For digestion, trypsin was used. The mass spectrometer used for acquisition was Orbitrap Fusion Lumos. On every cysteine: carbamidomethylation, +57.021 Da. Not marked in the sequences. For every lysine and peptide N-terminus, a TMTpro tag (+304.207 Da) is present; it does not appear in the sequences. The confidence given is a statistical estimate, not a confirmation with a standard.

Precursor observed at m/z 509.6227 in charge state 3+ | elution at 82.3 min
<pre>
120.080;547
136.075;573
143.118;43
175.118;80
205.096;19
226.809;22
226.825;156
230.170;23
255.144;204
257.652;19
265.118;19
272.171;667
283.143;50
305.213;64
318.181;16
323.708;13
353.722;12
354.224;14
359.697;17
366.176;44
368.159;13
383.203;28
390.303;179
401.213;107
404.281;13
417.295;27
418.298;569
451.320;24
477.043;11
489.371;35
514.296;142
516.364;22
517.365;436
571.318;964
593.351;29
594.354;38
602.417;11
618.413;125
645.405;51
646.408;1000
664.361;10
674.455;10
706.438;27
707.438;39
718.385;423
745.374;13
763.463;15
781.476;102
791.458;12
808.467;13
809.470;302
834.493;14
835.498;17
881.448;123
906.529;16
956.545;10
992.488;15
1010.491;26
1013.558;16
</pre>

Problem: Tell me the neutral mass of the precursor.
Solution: Taking the proton mass 1.00728 off the m/z and then multiplying by 3 gives 1525.846 Da.

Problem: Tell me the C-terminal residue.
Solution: Arginine, i.e. R.

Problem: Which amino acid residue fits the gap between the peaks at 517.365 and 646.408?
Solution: The spacing of 129.043 matches glutamate (E), whose residue mass is 129.043.

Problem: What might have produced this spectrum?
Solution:
  IVEYFGIEPR - secure, 99%

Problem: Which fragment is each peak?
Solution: 175.118 [y(1)], 272.171 [y(2)], 401.213 [y(3)], 514.296 [y(4)], 257.652 [y(4)^2+], 571.318 [y(5)], 718.385 [y(6)], 359.697 [y(6)^2+], 881.448 [y(7)], 1010.491 [y(8)], 418.298 [b(1)], 517.365 [b(2)], 646.408 [b(3)], 809.470 [b(4)], 956.545 [b(5)], 1013.558 [b(6)], 255.144 [y(2)-NH3], 383.203 [y(3)-H2O], 992.488 [y(8)-H2O], 791.458 [b(4)-H2O], 390.303 [a(1)], 489.371 [a(2)], 618.413 [a(3)], 781.476 [a(4)], 205.096 [int(FG)], 318.181 [int(FGI)], 368.159 [int(YFG)], 120.080 [imm. F], 136.075 [imm. Y], 305.213 [intact tag]

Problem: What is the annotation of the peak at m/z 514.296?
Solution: You are looking at y(4) at m/z 514.296, which corresponds to the last 4 residues (IEPR), charge 1+.

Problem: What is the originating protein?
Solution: NADP-dependent malic enzyme (B9G79_09885, A0A1Z3N8R4), residues 630 to 639; number of other genes with the same peptide: 2.

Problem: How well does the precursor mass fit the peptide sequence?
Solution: Error in ppm: -0.2 (calculated m/z 509.6228).